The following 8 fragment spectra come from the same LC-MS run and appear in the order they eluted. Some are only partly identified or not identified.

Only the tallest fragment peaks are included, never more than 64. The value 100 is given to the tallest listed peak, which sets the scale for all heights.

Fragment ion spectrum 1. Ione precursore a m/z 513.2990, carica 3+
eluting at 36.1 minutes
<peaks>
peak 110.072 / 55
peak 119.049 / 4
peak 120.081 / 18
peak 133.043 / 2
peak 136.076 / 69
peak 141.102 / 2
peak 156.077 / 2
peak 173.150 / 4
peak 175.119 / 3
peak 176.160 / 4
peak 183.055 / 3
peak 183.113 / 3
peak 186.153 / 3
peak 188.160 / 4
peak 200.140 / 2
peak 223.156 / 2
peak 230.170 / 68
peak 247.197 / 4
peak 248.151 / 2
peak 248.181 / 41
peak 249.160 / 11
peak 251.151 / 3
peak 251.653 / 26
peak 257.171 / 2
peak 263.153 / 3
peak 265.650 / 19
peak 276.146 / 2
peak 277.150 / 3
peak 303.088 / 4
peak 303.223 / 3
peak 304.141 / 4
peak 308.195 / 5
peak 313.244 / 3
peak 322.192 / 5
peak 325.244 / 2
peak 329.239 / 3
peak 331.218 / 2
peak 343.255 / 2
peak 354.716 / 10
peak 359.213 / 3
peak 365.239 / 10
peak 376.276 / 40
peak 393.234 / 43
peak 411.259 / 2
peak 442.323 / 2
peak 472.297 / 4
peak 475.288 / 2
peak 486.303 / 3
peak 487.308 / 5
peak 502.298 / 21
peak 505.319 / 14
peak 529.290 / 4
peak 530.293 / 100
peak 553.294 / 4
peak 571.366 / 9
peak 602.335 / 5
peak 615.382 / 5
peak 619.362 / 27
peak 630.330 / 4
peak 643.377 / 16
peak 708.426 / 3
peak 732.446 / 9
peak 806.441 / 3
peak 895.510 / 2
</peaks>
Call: (tmt)-YHIYINEK(tmt)
P(correct): 95%
Alternative assignments: nothing close
Mods: a TMT 6/10/11-plex tag on the N-terminus and a TMT 6/10/11-plex tag on K8 | Matched intensity: 70% | Observed mass: 1536.875 Da
Fragment annotation:
ion	m/z
imm. H	110.072
imm. Y	136.076
internal HI-CO	223.156
tag ion	230.170
internal HI	251.151
b2++	265.650
b3++	322.192
a1	365.239
y1	376.276
b1	393.234
y2-H2O	487.308
a2	502.298
y2	505.319
b2	530.293
y3-NH3	602.335
a3	615.382
y3	619.362
b3	643.377
y4	732.446
b4	806.441
y5	895.510

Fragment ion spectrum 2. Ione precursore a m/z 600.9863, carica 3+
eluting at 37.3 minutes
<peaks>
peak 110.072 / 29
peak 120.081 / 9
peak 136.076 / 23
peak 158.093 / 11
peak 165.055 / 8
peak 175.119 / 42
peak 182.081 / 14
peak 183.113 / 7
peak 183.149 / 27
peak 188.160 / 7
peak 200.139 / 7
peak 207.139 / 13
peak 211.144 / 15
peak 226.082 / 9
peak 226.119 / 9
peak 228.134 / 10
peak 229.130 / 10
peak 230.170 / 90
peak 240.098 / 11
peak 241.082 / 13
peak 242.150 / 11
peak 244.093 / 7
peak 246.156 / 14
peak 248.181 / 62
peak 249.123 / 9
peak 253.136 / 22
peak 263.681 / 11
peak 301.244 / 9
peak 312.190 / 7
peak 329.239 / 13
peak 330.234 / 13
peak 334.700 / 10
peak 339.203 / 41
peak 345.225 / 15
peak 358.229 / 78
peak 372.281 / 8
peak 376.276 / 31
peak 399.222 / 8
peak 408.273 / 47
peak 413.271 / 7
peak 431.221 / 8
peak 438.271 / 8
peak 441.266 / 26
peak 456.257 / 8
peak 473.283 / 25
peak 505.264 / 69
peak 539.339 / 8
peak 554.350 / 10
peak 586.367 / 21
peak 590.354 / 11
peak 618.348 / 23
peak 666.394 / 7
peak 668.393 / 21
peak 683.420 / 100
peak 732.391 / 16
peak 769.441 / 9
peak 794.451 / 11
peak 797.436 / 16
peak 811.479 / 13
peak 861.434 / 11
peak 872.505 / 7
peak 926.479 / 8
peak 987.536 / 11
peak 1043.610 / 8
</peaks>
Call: (tmt)-QM(ox)LNEEQPLQVAR
P(correct): 99%
Alternative assignments: nothing close
Mods: a TMT 6/10/11-plex tag on the N-terminus and oxidation on M2 | Matched intensity: 65% | Observed mass: 1799.937 Da
Fragment annotation:
ion	m/z
y1-NH3	158.093
y1	175.119
internal PL-CO	183.149
internal LN-CO	200.139
internal PL	211.144
internal NE-H2O	226.082
internal QP	226.119
internal LN	228.134
y2-NH3	229.130
tag ion	230.170
internal LQ	242.150
internal NE	244.093
y2	246.156
a1	330.234
internal QPL	339.203
y3	345.225
b1	358.229
internal PLQV	438.271
b2-CH4SO	441.266
y4-NH3	456.257
y4	473.283
b2	505.264
b3-CH4SO	554.350
y5	586.367
a3	590.354
b3	618.348
y6-NH3	666.394
b4-CH4SO	668.393
y6	683.420
b4	732.391
y7-NH3	794.451
b5-CH4SO	797.436
y7	811.479
b5	861.434
b6-CH4SO	926.479

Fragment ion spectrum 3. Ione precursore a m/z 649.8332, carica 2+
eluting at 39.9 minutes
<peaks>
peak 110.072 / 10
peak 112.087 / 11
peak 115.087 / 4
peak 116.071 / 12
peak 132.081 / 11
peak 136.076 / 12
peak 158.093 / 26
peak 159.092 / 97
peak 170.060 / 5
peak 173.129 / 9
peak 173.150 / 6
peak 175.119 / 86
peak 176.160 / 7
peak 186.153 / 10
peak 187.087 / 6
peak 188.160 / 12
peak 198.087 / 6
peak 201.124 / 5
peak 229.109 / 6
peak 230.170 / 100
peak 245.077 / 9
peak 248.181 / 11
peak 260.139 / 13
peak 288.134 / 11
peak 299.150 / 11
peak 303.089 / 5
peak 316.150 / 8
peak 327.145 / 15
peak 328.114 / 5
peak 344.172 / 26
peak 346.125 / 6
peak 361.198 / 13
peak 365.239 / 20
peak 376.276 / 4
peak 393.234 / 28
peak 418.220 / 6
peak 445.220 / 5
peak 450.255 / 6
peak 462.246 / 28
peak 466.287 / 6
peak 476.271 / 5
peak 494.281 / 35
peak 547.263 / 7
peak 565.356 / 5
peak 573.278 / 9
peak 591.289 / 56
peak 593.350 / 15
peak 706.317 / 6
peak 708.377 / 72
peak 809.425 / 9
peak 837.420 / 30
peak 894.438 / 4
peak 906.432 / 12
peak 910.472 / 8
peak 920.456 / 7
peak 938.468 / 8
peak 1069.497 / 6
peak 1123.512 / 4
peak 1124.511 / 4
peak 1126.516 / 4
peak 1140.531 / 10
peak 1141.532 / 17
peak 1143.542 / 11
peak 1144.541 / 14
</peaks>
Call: (tmt)-YTVDETWR
P(correct): 99%
Alternative assignments: nothing close
Mods: a TMT 6/10/11-plex tag on the N-terminus | Matched intensity: 77% | Observed mass: 1297.652 Da
Fragment annotation:
ion	m/z
imm. R-NH3	112.087
imm. Y	136.076
y1-NH3	158.093
imm. W	159.092
internal TV-CO	173.129
y1	175.119
internal TV	201.124
tag ion	230.170
internal DE	245.077
internal TW-CO	260.139
internal TW	288.134
internal TVD	316.150
internal DET-H2O	328.114
y2-NH3	344.172
internal DET	346.125
y2	361.198
a1	365.239
b1	393.234
y3-NH3	445.220
y3	462.246
a2	466.287
b2-H2O	476.271
b2	494.281
a3	565.356
y4-H2O	573.278
y4	591.289
b3	593.350
y5	706.317
b4	708.377
a5	809.425
b5	837.420
y7	906.432
a6	910.472
b6-H2O	920.456
b6	938.468

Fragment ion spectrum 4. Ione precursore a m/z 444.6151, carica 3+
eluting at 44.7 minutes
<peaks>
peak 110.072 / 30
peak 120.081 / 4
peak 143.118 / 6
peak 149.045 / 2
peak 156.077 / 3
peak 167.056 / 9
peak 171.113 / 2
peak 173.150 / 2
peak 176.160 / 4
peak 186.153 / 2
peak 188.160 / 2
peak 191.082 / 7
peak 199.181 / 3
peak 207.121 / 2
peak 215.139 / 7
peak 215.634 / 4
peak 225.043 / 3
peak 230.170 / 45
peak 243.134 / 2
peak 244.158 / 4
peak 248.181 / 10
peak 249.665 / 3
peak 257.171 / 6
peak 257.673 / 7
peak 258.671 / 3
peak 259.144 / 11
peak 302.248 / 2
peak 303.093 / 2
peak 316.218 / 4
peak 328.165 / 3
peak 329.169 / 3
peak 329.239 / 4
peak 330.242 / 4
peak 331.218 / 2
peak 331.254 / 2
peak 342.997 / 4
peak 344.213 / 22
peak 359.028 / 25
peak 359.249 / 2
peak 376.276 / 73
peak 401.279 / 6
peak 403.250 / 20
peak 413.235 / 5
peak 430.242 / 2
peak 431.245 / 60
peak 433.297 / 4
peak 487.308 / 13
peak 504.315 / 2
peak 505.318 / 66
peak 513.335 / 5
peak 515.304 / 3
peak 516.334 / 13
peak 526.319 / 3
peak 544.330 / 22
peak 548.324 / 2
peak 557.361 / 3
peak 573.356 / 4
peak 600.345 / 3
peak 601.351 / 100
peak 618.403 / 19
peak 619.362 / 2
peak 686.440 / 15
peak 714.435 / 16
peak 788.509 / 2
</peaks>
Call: no peptide assigned
Observed mass: 1330.823 Da

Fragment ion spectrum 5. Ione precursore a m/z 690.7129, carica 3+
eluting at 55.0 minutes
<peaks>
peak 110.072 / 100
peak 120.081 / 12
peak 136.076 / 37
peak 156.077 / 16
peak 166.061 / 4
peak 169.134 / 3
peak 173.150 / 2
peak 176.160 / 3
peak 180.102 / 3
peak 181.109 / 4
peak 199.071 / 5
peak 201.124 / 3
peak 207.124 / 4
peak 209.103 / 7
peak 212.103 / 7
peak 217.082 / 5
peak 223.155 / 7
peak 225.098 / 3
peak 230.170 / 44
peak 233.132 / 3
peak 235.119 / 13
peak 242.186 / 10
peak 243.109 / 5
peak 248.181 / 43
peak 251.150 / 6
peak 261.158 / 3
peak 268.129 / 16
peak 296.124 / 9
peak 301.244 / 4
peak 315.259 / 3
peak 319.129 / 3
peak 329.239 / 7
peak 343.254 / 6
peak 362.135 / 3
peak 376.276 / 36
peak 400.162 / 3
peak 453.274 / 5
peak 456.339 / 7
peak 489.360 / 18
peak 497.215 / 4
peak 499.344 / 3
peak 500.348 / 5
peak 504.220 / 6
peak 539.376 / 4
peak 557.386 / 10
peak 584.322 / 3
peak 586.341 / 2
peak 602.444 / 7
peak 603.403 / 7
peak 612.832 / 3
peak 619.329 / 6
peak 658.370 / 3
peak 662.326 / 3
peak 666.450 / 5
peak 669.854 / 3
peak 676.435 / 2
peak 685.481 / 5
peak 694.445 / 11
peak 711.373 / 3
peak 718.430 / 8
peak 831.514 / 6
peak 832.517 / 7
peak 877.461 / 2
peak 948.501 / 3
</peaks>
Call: no reliable match
Observed mass: 2069.117 Da

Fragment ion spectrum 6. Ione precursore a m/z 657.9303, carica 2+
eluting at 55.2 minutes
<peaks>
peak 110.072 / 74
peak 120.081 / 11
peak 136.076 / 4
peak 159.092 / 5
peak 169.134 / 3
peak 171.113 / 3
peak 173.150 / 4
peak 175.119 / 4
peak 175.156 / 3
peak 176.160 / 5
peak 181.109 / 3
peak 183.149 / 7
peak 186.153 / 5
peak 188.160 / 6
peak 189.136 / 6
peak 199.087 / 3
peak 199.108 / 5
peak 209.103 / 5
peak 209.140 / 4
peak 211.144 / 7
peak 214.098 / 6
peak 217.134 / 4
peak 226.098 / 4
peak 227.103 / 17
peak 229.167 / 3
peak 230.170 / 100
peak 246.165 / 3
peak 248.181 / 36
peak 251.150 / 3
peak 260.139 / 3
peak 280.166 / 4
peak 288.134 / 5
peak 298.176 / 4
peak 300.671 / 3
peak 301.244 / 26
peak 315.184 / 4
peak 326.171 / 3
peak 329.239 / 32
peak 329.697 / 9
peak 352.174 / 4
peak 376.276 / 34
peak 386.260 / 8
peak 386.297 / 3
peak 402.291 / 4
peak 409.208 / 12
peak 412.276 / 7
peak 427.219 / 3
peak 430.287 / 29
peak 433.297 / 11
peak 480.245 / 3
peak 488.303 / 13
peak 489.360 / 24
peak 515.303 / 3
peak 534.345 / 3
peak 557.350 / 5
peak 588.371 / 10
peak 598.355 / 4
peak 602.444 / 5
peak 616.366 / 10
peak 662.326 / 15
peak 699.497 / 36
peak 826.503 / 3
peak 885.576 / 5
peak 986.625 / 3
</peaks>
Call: (tmt)-VTWPILK(tmt)
P(correct): 99%
Alternative assignments: nothing close
Mods: a TMT 6/10/11-plex tag on the N-terminus and a TMT 6/10/11-plex tag on K7 | Matched intensity: 49% | Observed mass: 1313.846 Da
Fragment annotation:
ion	m/z
imm. W	159.092
tag ion	230.170
a1	301.244
b1	329.239
y1	376.276
a2	402.291
b2-H2O	412.276
b2	430.287
y2	489.360
a3	588.371
b3-H2O	598.355
y3	602.444
b3	616.366
y4	699.497
b5	826.503
y5	885.576
y6	986.625

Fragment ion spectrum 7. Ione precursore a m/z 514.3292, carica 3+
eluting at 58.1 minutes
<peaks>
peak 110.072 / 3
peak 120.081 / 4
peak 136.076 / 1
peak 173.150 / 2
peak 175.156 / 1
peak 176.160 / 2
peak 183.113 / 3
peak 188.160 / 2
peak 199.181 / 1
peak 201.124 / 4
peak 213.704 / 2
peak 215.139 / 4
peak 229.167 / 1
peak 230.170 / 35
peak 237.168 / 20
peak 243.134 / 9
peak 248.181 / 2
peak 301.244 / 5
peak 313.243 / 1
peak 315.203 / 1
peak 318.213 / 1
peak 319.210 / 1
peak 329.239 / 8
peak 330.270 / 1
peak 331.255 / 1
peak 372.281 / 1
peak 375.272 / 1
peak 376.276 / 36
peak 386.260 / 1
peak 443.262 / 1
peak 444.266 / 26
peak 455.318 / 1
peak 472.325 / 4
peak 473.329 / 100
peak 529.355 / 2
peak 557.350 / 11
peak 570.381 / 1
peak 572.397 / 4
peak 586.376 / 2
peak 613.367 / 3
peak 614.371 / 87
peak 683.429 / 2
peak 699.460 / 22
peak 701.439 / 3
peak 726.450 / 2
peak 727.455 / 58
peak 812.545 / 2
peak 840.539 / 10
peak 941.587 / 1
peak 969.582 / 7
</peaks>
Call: (tmt)-VDLGIIEVPK(tmt)
P(correct): 99%
Alternative assignments: nothing close
Mods: a TMT 6/10/11-plex tag on the N-terminus and a TMT 6/10/11-plex tag on K10 | Matched intensity: 90% | Observed mass: 1539.966 Da
Fragment annotation:
ion	m/z
internal IE-CO	215.139
tag ion	230.170
y2++	237.168
internal IE	243.134
a1	301.244
b1	329.239
y1	376.276
b2	444.266
y2-H2O	455.318
y2	473.329
a3	529.355
b3	557.350
y3	572.397
a4	586.376
b4	614.371
y4-H2O	683.429
a5	699.460
y4	701.439
b5	727.455
a6	812.545
b6	840.539
a7	941.587
b7	969.582

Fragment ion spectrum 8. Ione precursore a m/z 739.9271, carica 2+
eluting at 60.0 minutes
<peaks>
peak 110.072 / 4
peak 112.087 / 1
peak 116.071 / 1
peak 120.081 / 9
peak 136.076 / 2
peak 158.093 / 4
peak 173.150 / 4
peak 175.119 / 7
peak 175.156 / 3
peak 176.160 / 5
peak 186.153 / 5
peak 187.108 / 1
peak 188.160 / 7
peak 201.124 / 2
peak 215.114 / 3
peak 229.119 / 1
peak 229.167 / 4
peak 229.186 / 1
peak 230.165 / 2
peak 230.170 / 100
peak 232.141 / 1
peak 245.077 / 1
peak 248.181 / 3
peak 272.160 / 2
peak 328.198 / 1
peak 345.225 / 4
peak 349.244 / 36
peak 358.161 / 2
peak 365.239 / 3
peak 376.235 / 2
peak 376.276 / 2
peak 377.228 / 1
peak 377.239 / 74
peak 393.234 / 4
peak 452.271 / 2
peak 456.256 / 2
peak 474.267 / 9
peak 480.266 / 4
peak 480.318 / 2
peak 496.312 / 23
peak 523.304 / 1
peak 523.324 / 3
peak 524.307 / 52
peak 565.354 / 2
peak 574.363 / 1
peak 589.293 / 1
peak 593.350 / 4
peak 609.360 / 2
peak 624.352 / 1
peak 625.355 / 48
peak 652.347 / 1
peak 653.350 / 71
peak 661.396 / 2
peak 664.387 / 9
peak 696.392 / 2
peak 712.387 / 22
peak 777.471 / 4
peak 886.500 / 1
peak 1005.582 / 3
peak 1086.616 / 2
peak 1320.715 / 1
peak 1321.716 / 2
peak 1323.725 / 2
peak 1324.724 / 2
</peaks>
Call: (tmt)-YSLAILDELGR
P(correct): 90%
Alternative assignments: nothing close
Mods: a TMT 6/10/11-plex tag on the N-terminus | Matched intensity: 30% | Observed mass: 1477.840 Da
Fragment annotation:
ion	m/z
imm. R-NH3	112.087
imm. Y	136.076
y1-NH3	158.093
y1	175.119
y2-NH3	215.114
tag ion	230.170
y2	232.141
y3-NH3	328.198
y3	345.225
a1	365.239
b1	393.234
a2	452.271
y4-H2O	456.256
y4	474.267
b2	480.266
a3	565.354
y5	589.293
b3	593.350
b4	664.387
b5	777.471
y8	886.500
b7	1005.582
y10	1086.616

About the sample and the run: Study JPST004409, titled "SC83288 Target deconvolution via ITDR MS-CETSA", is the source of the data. The biological material was derived from Plasmodium falciparum. Live parasite cells treated with SC83288 dose series or DMSO, heat challenged, soluble proteins digested, TMT labelled (DMSO TMT131, highest dose TMT126), pooled, high-pH reversed-phase fractionated into 20 fractions, analysed on Q Exactive. Recorded for this sample: run type: fraction series; material: live cells; treatment: SC83288 dose series and vehicle (DMSO); thermal challenge temperature: 37 °C; TMT channels: 10-point SC83288 concentration range and DMSO; fraction: 8. The protease here was trypsin. Fragmentation was carried out by HCD, with Q Exactive as the instrument.